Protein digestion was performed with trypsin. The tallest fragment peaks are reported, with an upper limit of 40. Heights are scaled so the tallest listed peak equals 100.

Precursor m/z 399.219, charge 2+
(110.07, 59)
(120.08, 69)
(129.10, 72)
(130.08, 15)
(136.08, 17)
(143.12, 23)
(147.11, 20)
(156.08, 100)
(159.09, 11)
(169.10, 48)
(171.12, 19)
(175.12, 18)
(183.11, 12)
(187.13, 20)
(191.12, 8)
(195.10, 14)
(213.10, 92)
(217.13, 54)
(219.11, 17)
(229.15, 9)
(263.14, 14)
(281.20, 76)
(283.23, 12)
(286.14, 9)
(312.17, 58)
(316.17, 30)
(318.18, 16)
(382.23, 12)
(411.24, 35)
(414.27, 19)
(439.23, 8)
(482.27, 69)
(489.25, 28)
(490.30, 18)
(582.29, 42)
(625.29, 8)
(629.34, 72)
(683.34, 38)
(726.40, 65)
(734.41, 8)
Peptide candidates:
#1 APFAVVGH (0.99)
PTMs: none | Molecular formula: C38H56N10O9 | Calculated monoisotopic mass: 796.4232 Da | Share of listed intensity explained: 52% | Bonds covered: 7 of 7 | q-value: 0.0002 | Residues the ladder does not order: none
Fragment matches:
ion	m/z
y1	156.08
y2	213.10
y6	629.34
y5	482.27
imm. F	120.08
y7	726.40
imm. H	110.07
y3	312.17
y4	411.24
b3	316.17
FA internal	219.11
FAV internal	318.18
FA-CO internal	191.12